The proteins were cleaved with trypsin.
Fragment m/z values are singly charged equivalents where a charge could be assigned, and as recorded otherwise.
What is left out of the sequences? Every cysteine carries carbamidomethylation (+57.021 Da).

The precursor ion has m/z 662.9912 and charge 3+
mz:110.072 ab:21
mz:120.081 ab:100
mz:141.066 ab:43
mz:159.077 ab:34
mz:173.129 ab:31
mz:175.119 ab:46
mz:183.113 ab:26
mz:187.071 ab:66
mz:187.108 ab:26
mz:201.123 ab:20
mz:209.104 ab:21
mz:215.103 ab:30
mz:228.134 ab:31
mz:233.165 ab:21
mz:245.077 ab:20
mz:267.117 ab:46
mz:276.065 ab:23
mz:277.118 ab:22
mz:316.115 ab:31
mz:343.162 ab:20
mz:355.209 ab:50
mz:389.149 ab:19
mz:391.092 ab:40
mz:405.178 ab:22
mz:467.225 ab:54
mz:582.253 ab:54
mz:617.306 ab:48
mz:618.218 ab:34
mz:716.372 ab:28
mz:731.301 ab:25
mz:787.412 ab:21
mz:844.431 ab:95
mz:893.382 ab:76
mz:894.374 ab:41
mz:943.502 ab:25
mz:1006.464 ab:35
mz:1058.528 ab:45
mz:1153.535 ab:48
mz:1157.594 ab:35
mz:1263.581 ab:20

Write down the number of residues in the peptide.
18 amino acid residues.

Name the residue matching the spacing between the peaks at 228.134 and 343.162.
Here the gap is 115.028, a match for aspartate (D) with its residue mass of 115.027.

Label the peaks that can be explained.
355.209 y3 +HAK, 617.306 y5 +FD, 716.372 y6 +V, 787.412 y7 +A, 844.431 y8 +G, 943.502 y9 +V, 1058.528 y10 +D, 1157.594 y11 +V, 228.134 b2 +LN, 343.162 b3 +D, 618.218 b5 +CD, 731.301 b6 +I, 201.123 y2-NH3, 187.108 VD-CO internal, 209.104 HA internal, 215.103 VD internal, 276.065 DC internal, 389.149 CDI internal, 391.092 DCD internal, 110.072 H immonium, 120.081 F immonium

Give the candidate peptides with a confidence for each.
LNDCDIVVDVGAVFDHAK (0.99)

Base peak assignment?
m/z 120.081, ion F immonium, the immonium ion of phenylalanine.

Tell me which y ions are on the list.
y3, y5, y6, y7, y8, y9, y10 and y11.

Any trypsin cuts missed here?
No, none.

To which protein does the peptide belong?
MYG1 exonuclease isoform X1 (LOC118278194, A0A9R0DHC9, Spodoptera frugiperda), residues 73 to 90; the same sequence is also encoded elsewhere (other genes: 1).